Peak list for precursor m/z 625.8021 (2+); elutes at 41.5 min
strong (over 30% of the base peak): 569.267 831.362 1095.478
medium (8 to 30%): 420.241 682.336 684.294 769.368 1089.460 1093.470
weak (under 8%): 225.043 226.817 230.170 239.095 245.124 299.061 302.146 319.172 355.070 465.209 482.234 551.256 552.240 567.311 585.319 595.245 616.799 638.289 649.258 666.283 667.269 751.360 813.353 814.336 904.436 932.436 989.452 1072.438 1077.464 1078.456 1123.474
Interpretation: [TMTpro]-DFN[Deamidated]SYGSR
Conf.: secure
PTMs: a TMTpro tag on the N-terminus and deamidation on N3
Molecular formula: C48[13C]7H80N12[15N]2O19
Error: -0.3 ppm
Matched intensity: 66%
Backbone bonds with an ion: 6 of 7
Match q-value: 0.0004
Measured neutral mass: 1249.590 Da
Labelled peaks: 245.12 y2-NH3, 302.15 y3-NH3, 319.17 y3, 420.24 b1, 465.21 y4-NH3, 482.23 y4, 551.26 y5-H2O, 552.24 y5-NH3, 567.31 b2, 569.27 y5, 616.80 p-H2O++, 666.28 y6-H2O, 667.27 y6-NH3, 682.34 b3, 684.29 y6, 751.36 b4-H2O, 769.37 b4, 813.35 y7-H2O, 814.34 y7-NH3, 831.36 y7, 904.44 a5, 932.44 b5, 989.45 b6

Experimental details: Digest: trypsin. Spectra from Orbitrap Fusion Lumos.